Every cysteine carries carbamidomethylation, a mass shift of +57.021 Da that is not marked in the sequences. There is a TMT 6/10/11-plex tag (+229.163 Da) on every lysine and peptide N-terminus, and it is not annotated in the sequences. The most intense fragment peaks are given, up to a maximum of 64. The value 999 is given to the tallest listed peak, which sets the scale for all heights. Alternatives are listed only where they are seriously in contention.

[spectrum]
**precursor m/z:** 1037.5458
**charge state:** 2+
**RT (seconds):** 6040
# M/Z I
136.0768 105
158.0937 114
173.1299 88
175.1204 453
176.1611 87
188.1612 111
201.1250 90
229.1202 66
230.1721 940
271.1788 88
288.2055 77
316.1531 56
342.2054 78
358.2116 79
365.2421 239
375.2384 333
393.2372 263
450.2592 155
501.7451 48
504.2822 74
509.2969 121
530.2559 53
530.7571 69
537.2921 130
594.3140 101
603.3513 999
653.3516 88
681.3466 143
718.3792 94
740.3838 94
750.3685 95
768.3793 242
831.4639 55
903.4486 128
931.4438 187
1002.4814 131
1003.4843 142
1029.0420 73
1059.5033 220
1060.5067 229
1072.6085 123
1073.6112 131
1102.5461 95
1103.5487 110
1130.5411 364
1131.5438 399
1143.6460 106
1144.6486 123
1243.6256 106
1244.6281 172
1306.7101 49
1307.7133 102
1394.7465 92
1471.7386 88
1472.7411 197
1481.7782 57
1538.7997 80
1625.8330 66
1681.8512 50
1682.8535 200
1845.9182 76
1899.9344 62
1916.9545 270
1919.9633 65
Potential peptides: {"YGSGSSYAGAIIDVESLR": "99%"}
Theoretical neutral mass: 2073.0581 Da
From protein: Nitrilase/cyanide hydratase and apolipoprotein N-acyltransferase (Dhaf_0304, B8G0V2)
Taxon: Desulfitobacterium hafniense
Observed mass: 2073.077 Da
Order taken from the database: none
Marked peaks:
175.1204: y_1
288.2055: y_2
375.2384: y_3
504.2822: y_4
603.3513: y_5
718.3792: y_6
831.4639: y_7
1072.6085: y_10
1143.6460: y_11
1306.7101: y_12
1681.8512: y_17
393.2372: b_1
450.2592: b_2
537.2921: b_3
594.3140: b_4
681.3466: b_5
768.3793: b_6
931.4438: b_7
1002.4814: b_8
1059.5033: b_9
1130.5411: b_10
1243.6256: b_11
1471.7386: b_13
158.0937: y_1-NH3
271.1788: y_2-NH3
358.2116: y_3-NH3
750.3685: b_6-H2O
365.2421: a_1
509.2969: a_3
653.3516: a_5
740.3838: a_6
903.4486: a_7
1102.5461: a_10
173.1299: int(SL-CO)
201.1250: int(SL)
229.1202: int(ID)
316.1531: int(VES)
342.2054: int(IID)
136.0768: immonium Y
230.1721: cleaved tag
1003.4843: b_8 M+1
1060.5067: b_9 M+1
1073.6112: y_10 M+1
1103.5487: a_10 M+1
1131.5438: b_10 M+1
1144.6486: y_11 M+1

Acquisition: organism=Desulfitobacterium hafniense DCB-2. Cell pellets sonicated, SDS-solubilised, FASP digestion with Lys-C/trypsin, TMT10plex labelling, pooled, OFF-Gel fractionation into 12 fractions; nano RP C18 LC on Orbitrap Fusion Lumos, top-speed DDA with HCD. Conditions of this sample: strain: DCB-2; material: cells; extract: OFF-Gel peptide fraction; fraction: 02. The peptides result from digestion with trypsin. MS2 spectra: HCD, acquired on Orbitrap Fusion Lumos.